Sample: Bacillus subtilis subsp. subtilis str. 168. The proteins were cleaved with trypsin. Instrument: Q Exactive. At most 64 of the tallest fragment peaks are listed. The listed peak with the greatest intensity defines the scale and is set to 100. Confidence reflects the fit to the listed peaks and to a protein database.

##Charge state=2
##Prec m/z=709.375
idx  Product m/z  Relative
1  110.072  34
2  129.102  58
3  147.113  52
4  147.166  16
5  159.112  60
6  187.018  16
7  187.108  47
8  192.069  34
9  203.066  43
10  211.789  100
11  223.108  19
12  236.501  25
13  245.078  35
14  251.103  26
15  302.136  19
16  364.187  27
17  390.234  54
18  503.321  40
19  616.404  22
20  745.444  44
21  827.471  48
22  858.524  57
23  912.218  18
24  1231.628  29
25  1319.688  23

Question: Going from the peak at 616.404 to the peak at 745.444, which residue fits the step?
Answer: The peaks are 129.040 apart, matching glutamate (E) with residue mass 129.043.

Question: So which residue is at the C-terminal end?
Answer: Lysine, written K.

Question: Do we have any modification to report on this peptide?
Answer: No modification to report.

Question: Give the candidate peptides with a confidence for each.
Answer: VSDEELEIISGVK
Match probability: 99%

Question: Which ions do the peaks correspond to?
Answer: 129.102 is y1-H2O, 147.113 is y1, 159.112 is a2, 187.108 is b2, 203.066 is internal SD, 245.078 is internal DE, 302.136 is b3, 390.234 is y4, 503.321 is y5, 616.404 is y6, 745.444 is y7, 858.524 is y8, 1231.628 is y11

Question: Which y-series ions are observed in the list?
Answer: y1, y4, y5, y6, y7, y8 and y11.

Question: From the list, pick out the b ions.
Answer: b2 and b3.

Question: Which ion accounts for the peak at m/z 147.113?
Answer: m/z 147.113 is due to y1, that is, the last residue (K), charge 1+.